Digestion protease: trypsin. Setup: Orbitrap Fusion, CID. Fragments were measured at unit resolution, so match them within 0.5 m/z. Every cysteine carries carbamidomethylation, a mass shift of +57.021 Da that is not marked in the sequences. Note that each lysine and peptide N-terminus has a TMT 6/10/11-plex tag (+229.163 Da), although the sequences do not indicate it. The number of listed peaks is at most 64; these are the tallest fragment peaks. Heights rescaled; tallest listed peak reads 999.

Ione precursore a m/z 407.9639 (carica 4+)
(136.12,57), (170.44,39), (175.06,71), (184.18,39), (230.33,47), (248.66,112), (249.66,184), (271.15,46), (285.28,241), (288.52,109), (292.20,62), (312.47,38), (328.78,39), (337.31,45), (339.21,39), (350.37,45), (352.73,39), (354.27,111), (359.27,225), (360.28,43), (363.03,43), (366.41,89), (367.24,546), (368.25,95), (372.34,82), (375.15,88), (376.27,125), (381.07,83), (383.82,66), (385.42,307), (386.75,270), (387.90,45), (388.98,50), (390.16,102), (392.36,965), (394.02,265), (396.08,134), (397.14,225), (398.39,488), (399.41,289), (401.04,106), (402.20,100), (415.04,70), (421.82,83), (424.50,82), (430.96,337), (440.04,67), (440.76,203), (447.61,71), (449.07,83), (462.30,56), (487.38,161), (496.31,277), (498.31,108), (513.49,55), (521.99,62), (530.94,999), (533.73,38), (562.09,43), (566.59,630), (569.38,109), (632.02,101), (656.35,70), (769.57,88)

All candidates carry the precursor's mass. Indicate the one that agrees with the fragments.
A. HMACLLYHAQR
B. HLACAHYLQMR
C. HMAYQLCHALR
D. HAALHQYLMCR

(C)
Matched b and y ions by option: 14 for A, 9 for B, 26 for C and 7 for D.

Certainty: confident, 99%
Labelled peaks: 175.06 y1 +R, 359.27 y3 +AL, 496.31 y4 +H, 248.66 y4 2+, 656.35 y5 +C, 328.78 y5 2+, 769.57 y6 +L, 385.42 y6 2+, 530.94 y8 2+ +YQ, 566.59 y9 2+ +A, 632.02 y10 2+ +M, 367.24 b1 +H, 184.18 b1 2+, 498.31 b2 +M, 249.66 b2 2+, 569.38 b3 +A, 285.28 b3 2+, 430.96 b5 2+ +YQ, 487.38 b6 2+ +L, 424.50 b8 3+ +CH, 339.21 a1, 421.82 b5-H2O 2+ or y10 3+, 136.12 Y immonium, 360.28 y3 13C, 368.25 b1 13C